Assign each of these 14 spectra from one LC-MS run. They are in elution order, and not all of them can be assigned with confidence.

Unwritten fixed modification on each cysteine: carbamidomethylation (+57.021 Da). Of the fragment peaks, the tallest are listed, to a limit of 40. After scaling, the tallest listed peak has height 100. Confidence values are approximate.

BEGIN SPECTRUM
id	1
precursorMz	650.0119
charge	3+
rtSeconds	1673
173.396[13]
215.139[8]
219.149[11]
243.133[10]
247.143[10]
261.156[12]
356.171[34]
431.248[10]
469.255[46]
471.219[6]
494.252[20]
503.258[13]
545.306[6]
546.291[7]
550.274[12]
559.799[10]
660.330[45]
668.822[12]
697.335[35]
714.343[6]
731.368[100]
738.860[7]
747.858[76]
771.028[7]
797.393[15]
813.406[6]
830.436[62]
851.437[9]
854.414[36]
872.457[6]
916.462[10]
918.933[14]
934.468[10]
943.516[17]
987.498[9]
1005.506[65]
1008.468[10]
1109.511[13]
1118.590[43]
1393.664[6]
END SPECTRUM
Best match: VFMKPETTALVANN[Deamidated]AVNK (tentative, 55%) or VFMKPETTALVAN[Deamidated]NAVNK (speculative, 30%)
Positional isomers that this scan does not fully resolve.
Species: Ferrimicrobium acidiphilum
Interpreted peaks for the first candidate: 261.16 [y2], 546.29 [y5], 660.33 [y6], 731.37 [y7], 830.44 [y8], 943.52 [y9], 851.44 [y16(2+)], 247.14 [b2], 934.47 [b8], 1005.51 [b9], 503.26 [b9(2+)], 1118.59 [b10], 559.80 [b10(2+)], 714.34 [y7-NH3], 813.41 [y8-NH3], 916.46 [b8-H2O], 987.50 [b9-H2O], 494.25 [b9-H2O(2+)], 219.15 [a2]

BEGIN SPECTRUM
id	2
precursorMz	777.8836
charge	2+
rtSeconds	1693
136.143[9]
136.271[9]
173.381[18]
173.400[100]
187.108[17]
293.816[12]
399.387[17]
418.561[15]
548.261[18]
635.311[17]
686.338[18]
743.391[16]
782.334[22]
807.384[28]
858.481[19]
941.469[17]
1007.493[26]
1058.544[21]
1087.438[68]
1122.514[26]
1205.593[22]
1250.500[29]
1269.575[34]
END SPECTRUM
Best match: SVVFN[Deamidated]SINM[Oxidation]TQAAR (good, 90%)
Calculated mass: 1553.7508 Da
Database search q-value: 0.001
Species: Ferrimicrobium acidiphilum
Order taken from the database: S1-V2, N8-R14
Interpreted peaks: 807.38 [y7], 1007.49 [y9], 1122.51 [y10], 1269.58 [y11], 187.11 [b2], 548.26 [b5], 635.31 [b6], 1205.59 [y11-CH4SO]

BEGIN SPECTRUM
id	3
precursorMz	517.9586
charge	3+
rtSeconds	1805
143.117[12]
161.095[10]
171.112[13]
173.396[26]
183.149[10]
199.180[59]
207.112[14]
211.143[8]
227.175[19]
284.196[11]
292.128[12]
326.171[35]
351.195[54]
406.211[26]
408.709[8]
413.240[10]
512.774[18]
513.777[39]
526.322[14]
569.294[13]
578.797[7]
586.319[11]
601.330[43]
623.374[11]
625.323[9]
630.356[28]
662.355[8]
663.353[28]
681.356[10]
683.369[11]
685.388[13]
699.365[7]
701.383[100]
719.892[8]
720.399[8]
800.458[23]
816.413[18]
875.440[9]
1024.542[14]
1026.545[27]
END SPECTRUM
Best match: LLGLEPIDPP[Oxidation]KSEK (fair, 65%) or LLGLEPIDP[Oxidation]PKSEK (speculative, 5%)
Positional isomers that this scan does not fully resolve.
Interpreted peaks for the first candidate: 701.38 [y6], 351.20 [y6(2+)], 816.41 [y7], 408.71 [y7(2+)], 1026.55 [y9], 513.78 [y9(2+)], 663.35 [y12(2+)], 719.89 [y13(2+)], 227.18 [b2], 284.20 [b3], 526.32 [b5], 623.37 [b6], 586.32 [y5-H2O], 683.37 [y6-H2O], 569.29 [y10-H2O(2+)], 199.18 [a2], 143.12 [int(LG-CO)], 171.11 [int(LG)], 183.15 [int(PI-CO)], 211.14 [int(PI)], 326.17 [int(PID)], 413.24 [int(LGLE)], 720.40 [y13(2+) isotope]

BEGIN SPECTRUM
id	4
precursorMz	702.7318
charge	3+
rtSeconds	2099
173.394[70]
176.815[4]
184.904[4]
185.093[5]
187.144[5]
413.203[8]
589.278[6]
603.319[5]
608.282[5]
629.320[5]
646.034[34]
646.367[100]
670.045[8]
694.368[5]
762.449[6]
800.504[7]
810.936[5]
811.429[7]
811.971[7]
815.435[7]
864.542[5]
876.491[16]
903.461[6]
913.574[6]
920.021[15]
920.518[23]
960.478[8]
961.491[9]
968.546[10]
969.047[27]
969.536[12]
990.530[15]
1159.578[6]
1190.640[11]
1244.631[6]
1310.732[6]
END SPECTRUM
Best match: VAPSEVVNPGDKIEALVLQK (good, 90%)
Calculated mass: 2105.1732 Da
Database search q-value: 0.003
Species: Ferrimicrobium acidiphilum
Order taken from the database: V1-A2, V7-K12, E14-K20
Interpreted peaks: 800.50 [y7], 913.57 [y8], 762.45 [y14(2+)], 811.97 [y15(2+)], 876.49 [y16(2+)], 920.02 [y17(2+)], 968.55 [y18(2+)], 646.03 [y18(3+)], 920.52 [y17(2+) isotope]

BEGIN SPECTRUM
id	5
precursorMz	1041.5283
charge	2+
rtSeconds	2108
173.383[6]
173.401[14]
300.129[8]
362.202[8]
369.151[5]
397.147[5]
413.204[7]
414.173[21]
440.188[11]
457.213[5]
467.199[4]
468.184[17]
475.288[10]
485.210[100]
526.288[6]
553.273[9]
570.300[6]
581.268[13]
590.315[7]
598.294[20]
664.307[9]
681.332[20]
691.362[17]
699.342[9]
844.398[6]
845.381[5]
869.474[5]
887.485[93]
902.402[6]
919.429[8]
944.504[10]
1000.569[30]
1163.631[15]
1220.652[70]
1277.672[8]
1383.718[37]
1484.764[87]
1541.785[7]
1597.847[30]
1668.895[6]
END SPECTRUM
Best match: none found

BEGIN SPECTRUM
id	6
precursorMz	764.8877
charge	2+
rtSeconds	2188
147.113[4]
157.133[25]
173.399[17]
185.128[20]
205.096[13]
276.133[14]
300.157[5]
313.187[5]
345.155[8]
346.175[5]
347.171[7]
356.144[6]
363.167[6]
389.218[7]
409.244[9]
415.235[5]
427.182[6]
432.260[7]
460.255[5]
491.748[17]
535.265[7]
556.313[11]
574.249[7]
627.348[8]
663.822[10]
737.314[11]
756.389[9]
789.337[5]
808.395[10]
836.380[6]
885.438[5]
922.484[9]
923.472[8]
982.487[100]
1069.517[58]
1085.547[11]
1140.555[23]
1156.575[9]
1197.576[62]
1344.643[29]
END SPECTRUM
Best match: ALFGASPEEAFYVK (firm, 99%)
Calculated mass: 1527.7609 Da
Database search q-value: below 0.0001
Species: Ferrimicrobium acidiphilum
Order taken from the database: A1-L2, Y12-V13
Interpreted peaks: 147.11 [y1], 409.24 [y3], 556.31 [y4], 627.35 [y5], 756.39 [y6], 885.44 [y7], 982.49 [y8], 491.75 [y8(2+)], 1069.52 [y9], 535.27 [y9(2+)], 1140.56 [y10], 1197.58 [y11], 1344.64 [y12], 185.13 [b2], 389.22 [b4], 460.26 [b5], 663.82 [y12-H2O(2+)], 157.13 [a2], 432.26 [a5], 205.10 [int(FG)], 276.13 [int(FGA)], 356.14 [int(PEE)], 363.17 [int(FGAS)], 427.18 [int(PEEA)], 574.25 [int(PEEAF)], 737.31 [int(PEEAFY)]

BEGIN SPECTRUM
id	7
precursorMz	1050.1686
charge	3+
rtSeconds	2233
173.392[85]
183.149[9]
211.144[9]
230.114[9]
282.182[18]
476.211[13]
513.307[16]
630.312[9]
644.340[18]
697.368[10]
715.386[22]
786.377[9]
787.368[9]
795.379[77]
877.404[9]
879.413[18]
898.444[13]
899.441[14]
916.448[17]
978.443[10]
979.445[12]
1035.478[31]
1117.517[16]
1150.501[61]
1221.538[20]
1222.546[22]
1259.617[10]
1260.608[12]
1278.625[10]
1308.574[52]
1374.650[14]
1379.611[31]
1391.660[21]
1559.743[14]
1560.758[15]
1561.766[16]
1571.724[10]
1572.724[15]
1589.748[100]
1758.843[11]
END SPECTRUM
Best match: TGAVLAMASNPTYNPAPLASAN[Deamidated]GTTEQN[Deamidated]AWK (tentative, 45%) or TGAVLAMASNPTYNPAPLASAN[Deamidated]GTTEQ[Deamidated]NAWK (tentative, 45%)
Positional isomers that this scan does not fully resolve.
Species: Ferrimicrobium acidiphilum
Interpreted peaks for the first candidate: 877.40 [y7], 978.44 [y8], 1035.48 [y9], 1150.50 [y10], 1221.54 [y11], 1308.57 [y12], 1379.61 [y13], 1589.75 [y15], 795.38 [y15(2+)], 879.41 [y17(2+)], 230.11 [b3], 513.31 [b6], 644.34 [b7], 715.39 [b8], 916.45 [b10], 1391.66 [b14], 1559.74 [b16], 1571.72 [y15-H2O], 1572.72 [y15-NH3], 786.38 [y15-H2O(2+)], 697.37 [b8-H2O], 898.44 [b10-H2O], 899.44 [b10-NH3], 1259.62 [b13-H2O], 1260.61 [b13-NH3], 1374.65 [b14-NH3], 183.15 [int(PL-CO)], 211.14 [int(PL)], 282.18 [int(APL)], 476.21 [int(NPTY)], 979.45 [y8 isotope], 1222.55 [y11 isotope], 1560.76 [b16 isotope], 1561.77 [b16 2nd isotope]

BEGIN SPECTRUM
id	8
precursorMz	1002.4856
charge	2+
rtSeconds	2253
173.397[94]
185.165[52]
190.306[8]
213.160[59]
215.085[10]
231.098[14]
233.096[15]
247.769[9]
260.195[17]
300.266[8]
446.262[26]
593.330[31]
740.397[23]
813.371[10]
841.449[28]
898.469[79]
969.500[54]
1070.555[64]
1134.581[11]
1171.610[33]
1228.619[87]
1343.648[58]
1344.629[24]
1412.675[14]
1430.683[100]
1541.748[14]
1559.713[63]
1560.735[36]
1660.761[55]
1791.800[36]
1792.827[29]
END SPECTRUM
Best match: VIMTESDGTTAGTFFGELK (firm, 99%)
Calculated mass: 2002.9558 Da
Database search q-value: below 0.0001
Species: Ferrimicrobium acidiphilum
Order taken from the database: V1-I2, G16-E17, L18-K19
Interpreted peaks: 260.20 [y2], 446.26 [y4], 593.33 [y5], 740.40 [y6], 841.45 [y7], 898.47 [y8], 969.50 [y9], 1070.56 [y10], 1171.61 [y11], 1228.62 [y12], 1343.65 [y13], 1430.68 [y14], 1559.71 [y15], 1660.76 [y16], 1791.80 [y17], 213.16 [b2], 1412.68 [y14-H2O], 185.17 [a2], 215.09 [int(MT-H2O)], 231.10 [int(TE)], 233.10 [int(MT)]

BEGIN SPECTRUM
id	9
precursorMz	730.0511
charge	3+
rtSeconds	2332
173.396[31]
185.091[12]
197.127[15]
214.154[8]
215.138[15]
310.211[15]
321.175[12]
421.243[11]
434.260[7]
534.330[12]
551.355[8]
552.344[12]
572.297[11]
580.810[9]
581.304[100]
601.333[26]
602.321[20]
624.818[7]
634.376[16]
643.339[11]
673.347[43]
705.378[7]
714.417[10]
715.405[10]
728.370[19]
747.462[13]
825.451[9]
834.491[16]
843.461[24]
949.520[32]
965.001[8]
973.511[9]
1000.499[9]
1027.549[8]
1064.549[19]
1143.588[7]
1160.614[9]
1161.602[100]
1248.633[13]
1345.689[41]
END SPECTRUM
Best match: Q[Deamidated]LPVIYQPSPDN[Deamidated]SISLISSK (fair, 65%) or QLPVIYQ[Deamidated]PSPDN[Deamidated]SISLISSK (speculative, 30%)
Positional isomers that this scan does not fully resolve.
Species: Ferrimicrobium acidiphilum
Interpreted peaks for the first candidate: 321.18 [y3], 434.26 [y4], 634.38 [y6], 747.46 [y7], 834.49 [y8], 949.52 [y9], 1064.55 [y10], 1161.60 [y11], 581.30 [y11(2+)], 1248.63 [y12], 624.82 [y12(2+)], 1345.69 [y13], 673.35 [y13(2+)], 973.51 [y18(2+)], 552.34 [b5], 715.41 [b6], 843.46 [b7], 1027.55 [b9], 1143.59 [y11-H2O], 572.30 [y11-H2O(2+)], 728.37 [y14-H2O(2+)], 965.00 [y18-NH3(2+)], 421.24 [b4-H2O], 534.33 [b5-H2O], 825.45 [b7-H2O], 215.14 [a2], 185.09 [int(PS)], 197.13 [int(PV)], 310.21 [int(LPV)], 601.33 [int(PVIYQ)]

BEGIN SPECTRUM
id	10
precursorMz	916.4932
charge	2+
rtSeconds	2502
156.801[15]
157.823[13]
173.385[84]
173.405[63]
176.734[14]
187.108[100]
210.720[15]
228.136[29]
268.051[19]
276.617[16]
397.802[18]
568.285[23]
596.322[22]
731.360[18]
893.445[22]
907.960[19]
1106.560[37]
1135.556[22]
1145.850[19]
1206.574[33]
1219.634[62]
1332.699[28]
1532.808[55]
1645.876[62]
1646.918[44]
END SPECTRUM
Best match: LNVPSEHLSEIIEALPA (good, 90%)
Calculated mass: 1830.9727 Da
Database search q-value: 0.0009
Species: Ferrimicrobium acidiphilum
Order taken from the database: L1-N2, V3-E10, E13-A14, P16-A17
Interpreted peaks: 187.11 [y2], 228.14 [b2], 1106.56 [b10], 1219.63 [b11], 1332.70 [b12], 1532.81 [b14], 1645.88 [b15]

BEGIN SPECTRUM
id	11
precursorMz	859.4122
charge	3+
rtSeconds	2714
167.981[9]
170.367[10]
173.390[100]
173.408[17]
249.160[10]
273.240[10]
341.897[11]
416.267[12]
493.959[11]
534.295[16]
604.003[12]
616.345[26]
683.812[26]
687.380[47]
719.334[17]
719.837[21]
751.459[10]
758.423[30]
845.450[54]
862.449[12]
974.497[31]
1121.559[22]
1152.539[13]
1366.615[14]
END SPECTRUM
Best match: YISGITSATEEMTAFQ[Deamidated]SAAAQ[Deamidated]AGIR (good, 90%)
Calculated mass: 2575.2112 Da
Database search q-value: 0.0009
Species: Ferrimicrobium acidiphilum
Order taken from the database: Y1-I5, T6-E11, M12-A14, A20-Q21, A22-R25
Interpreted peaks: 416.27 [y4], 616.35 [y6], 687.38 [y7], 758.42 [y8], 845.45 [y9], 974.50 [y10], 1121.56 [y11], 534.30 [b5], 1152.54 [b11], 1366.62 [b13-H2O], 249.16 [a2]

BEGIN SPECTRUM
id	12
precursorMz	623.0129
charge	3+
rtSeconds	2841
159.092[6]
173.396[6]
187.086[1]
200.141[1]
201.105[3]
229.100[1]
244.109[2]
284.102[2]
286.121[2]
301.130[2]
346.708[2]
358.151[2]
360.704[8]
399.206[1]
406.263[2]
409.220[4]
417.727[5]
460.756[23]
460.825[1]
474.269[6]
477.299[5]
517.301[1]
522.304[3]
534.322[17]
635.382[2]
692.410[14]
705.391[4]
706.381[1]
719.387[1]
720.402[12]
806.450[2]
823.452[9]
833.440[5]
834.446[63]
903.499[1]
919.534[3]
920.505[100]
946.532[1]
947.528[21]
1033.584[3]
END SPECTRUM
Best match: none found

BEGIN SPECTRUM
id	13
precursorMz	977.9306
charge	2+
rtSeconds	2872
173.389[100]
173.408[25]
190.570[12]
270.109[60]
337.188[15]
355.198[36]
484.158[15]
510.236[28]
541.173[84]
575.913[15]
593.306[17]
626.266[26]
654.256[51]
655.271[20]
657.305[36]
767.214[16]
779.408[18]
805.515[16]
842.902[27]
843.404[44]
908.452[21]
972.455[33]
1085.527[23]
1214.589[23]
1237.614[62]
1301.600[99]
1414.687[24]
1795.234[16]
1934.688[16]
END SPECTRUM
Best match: CQ[Ammonia-loss]PDGISELESVFSTM[Oxidation]R (fair, 70%)
Interpreted peaks: 510.24 [y4], 657.31 [y5], 843.40 [y7], 972.46 [y8], 1085.53 [y9], 1214.59 [y10], 1301.60 [y11], 1414.69 [y12], 484.16 [b4], 541.17 [b5], 654.26 [b6], 593.31 [y5-CH4SO], 779.41 [y7-CH4SO], 908.45 [y8-CH4SO], 1237.61 [y11-CH4SO], 626.27 [a6], 270.11 [int(PDG)]

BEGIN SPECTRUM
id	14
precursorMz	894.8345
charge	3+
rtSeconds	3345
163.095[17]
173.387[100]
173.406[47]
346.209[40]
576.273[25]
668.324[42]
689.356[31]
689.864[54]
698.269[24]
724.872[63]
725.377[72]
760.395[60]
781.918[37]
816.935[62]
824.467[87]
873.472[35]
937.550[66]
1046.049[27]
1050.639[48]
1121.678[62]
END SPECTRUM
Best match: ILPGAHQ[Deamidated]LSTGTAEAIALLFFLAAAGK (fair, 75%)
Interpreted peaks: 346.21 [y4], 824.47 [y8], 937.55 [y9], 1050.64 [y10], 1121.68 [y11], 689.36 [b14(2+)], 724.87 [b15(2+)], 816.94 [b17(2+)], 873.47 [b18(2+)], 725.38 [b15(2+) isotope]

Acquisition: The sample was sourced from Ferrimicrobium acidiphilum DSM 19497. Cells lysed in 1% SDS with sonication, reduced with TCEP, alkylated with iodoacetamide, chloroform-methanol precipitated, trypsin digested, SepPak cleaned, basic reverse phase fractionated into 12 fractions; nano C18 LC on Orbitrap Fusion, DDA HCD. The proteins had been digested by trypsin. Note that the data were acquired on Orbitrap Fusion with HCD fragmentation.